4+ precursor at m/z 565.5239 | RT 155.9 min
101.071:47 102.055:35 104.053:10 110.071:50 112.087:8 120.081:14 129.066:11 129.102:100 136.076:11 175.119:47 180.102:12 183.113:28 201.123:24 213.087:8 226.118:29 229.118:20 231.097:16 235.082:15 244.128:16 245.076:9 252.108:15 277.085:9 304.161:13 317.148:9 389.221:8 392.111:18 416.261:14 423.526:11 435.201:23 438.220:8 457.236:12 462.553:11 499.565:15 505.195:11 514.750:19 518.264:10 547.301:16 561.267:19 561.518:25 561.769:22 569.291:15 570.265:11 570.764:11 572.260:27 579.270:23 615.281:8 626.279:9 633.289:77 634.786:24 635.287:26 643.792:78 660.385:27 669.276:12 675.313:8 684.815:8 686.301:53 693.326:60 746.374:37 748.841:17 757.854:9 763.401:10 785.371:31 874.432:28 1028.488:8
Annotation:
y1	175.119
y2	304.161
y3	435.201
y4	572.260
y5	686.301
y6	785.371
y7++	457.236
y8	1028.488
y8++	514.750
y9++	579.270
y10++	643.792
y11++	693.326
y11+++	462.553
b3	389.221
b4	518.264
b5	633.289
b5++	317.148
b6	746.374
b7	874.432
y5-NH3	669.276
y9-H2O++	570.265
y10-H2O++	634.786
y11-NH3++	684.815
y12-NH3++	748.841
b5-CH4SO	569.291
b5-H2O	615.281
precursor-NH3++++	561.267
int DL-CO	201.123
int DL	229.118
int DK	244.128
int ED	245.076
int NH	252.108
int M(+15.99)E	277.085
int M(+15.99)ED	392.111
int LM(+15.99)ED	505.195
Q immonium	101.071
E immonium	102.055
M immonium	104.053
H immonium	110.071
R-NH3 immonium	112.087
precursor-NH3++++ iso1	561.518
precursor-NH3++++ iso2	561.769
y9-H2O++ iso1	570.764
y10-H2O++ iso1	635.287
Interpretation: KLM(+15.99)EDLQVEEDKVNHMER (prob. 99%)
Mods: oxidation on M3; Formula: C93H155N27O34S2; Theoretical neutral mass: 2258.0671 Da; Precursor error: -0.3 ppm; Explained intensity: 74%; Protein: BMA-MYO-3 (Bma-myo-3, A0A1P6BIP7); Precursor neutral mass: 2258.066 Da; Stretches of unproven order: K1-M3

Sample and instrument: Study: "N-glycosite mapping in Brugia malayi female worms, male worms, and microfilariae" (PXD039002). Sample: Brugia malayi. Conditions of this sample: material: whole worms; time: adult male; treatment: PNGase F deglycosylation in 18O water; extract: total tryptic peptides (no enrichment). Proteins were digested with trypsin. MS instrument: Q Exactive.